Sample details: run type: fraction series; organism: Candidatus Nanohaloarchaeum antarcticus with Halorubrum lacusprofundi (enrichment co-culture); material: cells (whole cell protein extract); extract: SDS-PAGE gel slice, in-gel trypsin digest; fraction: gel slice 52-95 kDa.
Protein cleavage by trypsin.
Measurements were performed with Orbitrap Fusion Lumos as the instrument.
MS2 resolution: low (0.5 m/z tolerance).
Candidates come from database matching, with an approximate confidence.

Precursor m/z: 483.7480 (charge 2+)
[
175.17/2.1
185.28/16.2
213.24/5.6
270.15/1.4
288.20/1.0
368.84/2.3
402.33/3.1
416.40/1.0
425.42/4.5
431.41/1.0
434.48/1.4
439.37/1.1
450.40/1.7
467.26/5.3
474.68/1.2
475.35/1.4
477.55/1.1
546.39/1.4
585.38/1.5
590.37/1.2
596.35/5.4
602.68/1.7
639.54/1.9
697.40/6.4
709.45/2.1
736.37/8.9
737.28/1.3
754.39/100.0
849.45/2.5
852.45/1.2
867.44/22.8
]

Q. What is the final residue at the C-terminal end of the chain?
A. R, that is, arginine.

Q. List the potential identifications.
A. VLGTEYER
Match confidence: 99%

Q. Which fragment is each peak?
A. 175.17 = y1, 467.26 = y3, 596.35 = y4, 697.40 = y5, 754.39 = y6, 867.44 = y7, 213.24 = b2, 736.37 = y6-H2O, 368.84 = y6-H2O++, 849.45 = y7-H2O, 425.42 = y7-H2O++, 185.28 = a2

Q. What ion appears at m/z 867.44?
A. For m/z 867.44, the assignment is y7: the last 7 residues (LGTEYER), charge 1+.